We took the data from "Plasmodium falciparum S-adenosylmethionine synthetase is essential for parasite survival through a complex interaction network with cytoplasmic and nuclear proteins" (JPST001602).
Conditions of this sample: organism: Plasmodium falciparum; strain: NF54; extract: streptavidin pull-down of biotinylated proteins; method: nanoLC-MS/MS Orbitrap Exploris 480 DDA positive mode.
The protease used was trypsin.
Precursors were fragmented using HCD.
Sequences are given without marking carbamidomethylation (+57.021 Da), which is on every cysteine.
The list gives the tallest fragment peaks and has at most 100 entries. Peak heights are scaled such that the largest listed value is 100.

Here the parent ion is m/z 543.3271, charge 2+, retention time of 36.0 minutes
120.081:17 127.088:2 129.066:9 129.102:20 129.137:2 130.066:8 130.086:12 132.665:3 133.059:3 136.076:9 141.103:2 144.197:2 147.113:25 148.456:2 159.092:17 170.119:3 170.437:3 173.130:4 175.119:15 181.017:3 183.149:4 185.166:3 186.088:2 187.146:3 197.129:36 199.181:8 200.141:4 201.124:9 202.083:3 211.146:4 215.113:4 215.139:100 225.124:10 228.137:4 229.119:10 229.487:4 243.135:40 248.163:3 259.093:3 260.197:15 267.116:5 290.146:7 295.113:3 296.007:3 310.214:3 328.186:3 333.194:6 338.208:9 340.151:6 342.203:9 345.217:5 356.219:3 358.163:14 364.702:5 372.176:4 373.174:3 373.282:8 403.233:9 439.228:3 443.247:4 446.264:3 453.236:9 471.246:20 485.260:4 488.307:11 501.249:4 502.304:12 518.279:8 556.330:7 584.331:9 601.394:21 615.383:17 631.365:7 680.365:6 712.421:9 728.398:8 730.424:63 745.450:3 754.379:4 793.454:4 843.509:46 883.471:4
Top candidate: EIIEIDLIK - 99%
Modified residues: none
Molecular formula: C50H88N10O16
Monoisotopic mass: 1084.6380 Da
Backbone bonds with an ion: 7 of 8
Precursor neutral mass: 1084.640 Da
Order not fixed by the main ion series: E1-I2
Assignments: 215.139 [a2] | 243.135 [b2] | 147.113 [y1] | 601.394 [y5] | 471.246 [internal IEID] | 129.102 [y1-18] | 260.197 [y2] | 358.163 [internal EID] | 130.086 [y1-17] | 488.307 [y4] | 225.124 [b2-18] | 229.119 [internal ID] | 712.421 [y6-18] | 342.203 [internal IDL] | 338.208 [b3-18] | 201.124 [internal ID-28] | 373.282 [y3] | 340.151 [internal EID-18] | 485.260 [b4] | 356.219 [b3]